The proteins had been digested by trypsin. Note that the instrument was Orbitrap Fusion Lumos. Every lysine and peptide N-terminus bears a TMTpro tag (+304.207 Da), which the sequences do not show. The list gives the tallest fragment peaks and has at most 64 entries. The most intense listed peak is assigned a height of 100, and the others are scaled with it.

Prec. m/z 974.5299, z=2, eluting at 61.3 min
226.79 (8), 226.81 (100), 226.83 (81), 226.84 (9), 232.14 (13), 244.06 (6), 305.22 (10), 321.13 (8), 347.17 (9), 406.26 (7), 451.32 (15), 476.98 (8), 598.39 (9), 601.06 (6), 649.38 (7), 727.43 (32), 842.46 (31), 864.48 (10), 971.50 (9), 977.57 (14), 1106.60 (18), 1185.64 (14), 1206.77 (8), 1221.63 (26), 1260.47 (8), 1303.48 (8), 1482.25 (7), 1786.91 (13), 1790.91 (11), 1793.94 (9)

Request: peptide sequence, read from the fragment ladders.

The uncharged mass of the precursor at m/z 974.5299 (2+) is 1947.045 Da.

y-ion ladder, read starting at the C-terminus, from H2O plus a proton (19.018):
y1 451.32: +432.30 = K(+304.21)
y2 598.39: +147.07 = F
y3 727.43: +129.04 = E
y4 842.46: +115.03 = perhaps D
y5 971.50: +129.04 = E
y7 1185.64: +214.14 = a gap that fits L/I + T (order open)
Whole peptide (MH+) minus the last y ion: 762.41 = a gap, left open

Starting from a proton (1.007), the b series reads from the N-terminus:
b1 406.26: +405.25 = T with the terminal +304.21
b(n) 649.38: +243.12 = a gap that fits G + W, or R + S (order open)
b(n) 864.48: +215.10 = a gap that fits N + T, or Q + S (order open)
b(n) 977.57: +113.09 = L/I
b(n) 1106.60: +129.03 = E
b(n) 1221.63: +115.03 = perhaps D
(MH+ - H2O) less the final b ion: 708.41 = a gap, left open

b 649.38 plus y 1185.64 differs from the neutral mass plus two protons by 114.04 = N
b 864.48 plus y 1185.64 differs from the neutral mass plus two protons by 101.06 = T

That gives T{243.12}NTLE{115.03}EFK; these steps do not settle the rest. Each L may be isoleucine.

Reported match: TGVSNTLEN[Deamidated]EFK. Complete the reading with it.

243.12 = GVS (calculated 243.122)
115.03 = N[Deamidated] (calculated 115.027)
Peptide mass: 1947.045 Da (calculated).

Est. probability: 0.99
Annotation:
| m/z | ion |
|---|---|
| 727.43 | y(3) |
| 842.46 | y(4) |
| 1221.63 | b(9) |
| 1106.60 | b(8) |
| 451.32 | y(1) |
| 1185.64 | y(7) |
| 977.57 | b(7) |
| 305.22 | intact tag |
| 864.48 | b(6) |
| 598.39 | y(2) |
| 971.50 | y(5) |
| 649.38 | b(4) |
| 406.26 | b(1) |